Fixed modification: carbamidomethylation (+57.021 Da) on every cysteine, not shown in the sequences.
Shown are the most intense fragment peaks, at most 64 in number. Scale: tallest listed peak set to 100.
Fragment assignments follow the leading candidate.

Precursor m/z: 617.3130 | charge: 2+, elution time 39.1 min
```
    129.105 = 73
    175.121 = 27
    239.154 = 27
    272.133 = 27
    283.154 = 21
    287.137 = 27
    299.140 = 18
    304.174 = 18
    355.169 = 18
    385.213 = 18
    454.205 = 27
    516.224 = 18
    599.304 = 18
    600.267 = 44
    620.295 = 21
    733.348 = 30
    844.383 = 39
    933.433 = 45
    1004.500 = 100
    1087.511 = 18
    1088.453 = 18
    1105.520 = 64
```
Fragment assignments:
y9: 1004.500
y10: 1105.520
y8: 933.433
y7-H2O: 844.383
y1: 175.121
y10-H2O: 1087.511
Assignment: KTAAELMQEGR, 90%
Mods: none
Calculated mass: 1232.6183 Da
Precursor mass error: -5.6 ppm
Intensity explained: 41%
Bond coverage: 4 of 10
Protein match: Urease subunit alpha (ureA, P14916)
Location: 52-62

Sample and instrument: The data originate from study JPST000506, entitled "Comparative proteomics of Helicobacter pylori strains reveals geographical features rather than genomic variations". Recorded for this sample: organism: Helicobacter pylori. The protease used was trypsin.